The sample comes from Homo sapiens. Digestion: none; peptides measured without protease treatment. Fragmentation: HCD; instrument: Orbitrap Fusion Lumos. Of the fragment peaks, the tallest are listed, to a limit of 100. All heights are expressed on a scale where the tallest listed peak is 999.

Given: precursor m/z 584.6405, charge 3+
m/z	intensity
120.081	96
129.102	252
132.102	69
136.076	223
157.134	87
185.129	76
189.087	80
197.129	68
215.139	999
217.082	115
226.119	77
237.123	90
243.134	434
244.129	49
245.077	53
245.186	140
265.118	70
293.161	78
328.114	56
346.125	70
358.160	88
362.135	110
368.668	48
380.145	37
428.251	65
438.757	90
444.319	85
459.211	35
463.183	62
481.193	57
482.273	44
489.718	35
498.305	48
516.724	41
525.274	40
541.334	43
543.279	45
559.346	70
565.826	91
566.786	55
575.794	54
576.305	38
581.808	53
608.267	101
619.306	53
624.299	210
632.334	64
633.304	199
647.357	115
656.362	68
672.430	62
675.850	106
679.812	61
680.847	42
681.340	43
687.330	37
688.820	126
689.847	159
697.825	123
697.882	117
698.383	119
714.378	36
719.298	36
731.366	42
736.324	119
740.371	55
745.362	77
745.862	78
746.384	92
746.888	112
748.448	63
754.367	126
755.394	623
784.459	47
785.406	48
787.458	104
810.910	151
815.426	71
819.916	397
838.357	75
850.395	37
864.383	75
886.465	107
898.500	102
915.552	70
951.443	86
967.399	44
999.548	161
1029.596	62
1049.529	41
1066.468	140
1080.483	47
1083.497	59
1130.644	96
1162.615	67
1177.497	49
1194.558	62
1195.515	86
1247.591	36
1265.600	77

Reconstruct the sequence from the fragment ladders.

Neutral precursor mass: 1750.900 Da, from m/z 584.6405 at charge 3+.

y ladder from the C-terminus, baseline water + proton = 19.018:
y1 132.102: +113.084 = L/I
y2 245.186: +113.084 = L/I
y4 444.319: +199.133 = perhaps A + K (order unknown)
y5 559.346: +115.027 = D
y6 672.430: +113.084 = L/I
y7 787.458: +115.028 = D
y8 915.552: +128.094 = K
y9 1029.596: +114.044 = N
y10 1130.644: +101.048 = T
Remainder from the last y ion to MH+: 621.26 = a stretch that the mass alone does not identify

b ladder (N-terminus first), start = proton (1.007):
b2 243.134: +242.127 = perhaps E + L/I, or K + N (order unknown)
b3 358.160: +115.026 = D
b4 459.211: +101.051 = T
b? 1080.483: +621.272 = a stretch that the mass alone does not identify

Across the two ladders, b 459.211 to the complement of y 1130.644: 163.06 = Y

From these steps alone: {242.127}DTYTNKDLD{199.133}LL. I and L are not distinguished.

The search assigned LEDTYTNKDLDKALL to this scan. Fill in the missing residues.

242.127 = LE (calculated 242.127)
199.133 = KA (calculated 199.132)
Whole peptide: calculated 1750.899 Da, measured 1750.900.

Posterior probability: 99%
Peak assignments: {"132.10": "y1", "245.19": "y2", "444.32": "y4", "559.35": "y5", "672.43": "y6", "787.46": "y7", "915.55": "y8", "1029.60": "y9", "1130.64": "y10", "565.83": "y10²⁺", "647.36": "y11²⁺", "697.88": "y12²⁺", "755.39": "y13²⁺", "819.92": "y14²⁺", "243.13": "b2", "358.16": "b3", "459.21": "b4", "1080.48": "b9", "754.37": "b13²⁺", "810.91": "b14²⁺", "541.33": "y5-H2O", "746.38": "y13-H2O²⁺", "746.89": "y13-NH3²⁺", "745.36": "b13-H2O²⁺", "745.86": "b13-NH3²⁺", "215.14": "a2", "157.13": "int(AL-CO)", "185.13": "int(AL)", "189.09": "int(DT-CO)", "217.08": "int(DT)", "237.12": "int(TY-CO)", "244.13": "int(KD)", "245.08": "int(ED)", "265.12": "int(TY)", "328.11": "int(EDT-H2O)", "346.13": "int(EDT)", "362.14": "int(DTY-H2O)", "380.15": "int(DTY)", "428.25": "int(LDKA)", "481.19": "int(DTYT)", "136.08": "imm(Y)", "698.38": "y12²⁺+i"}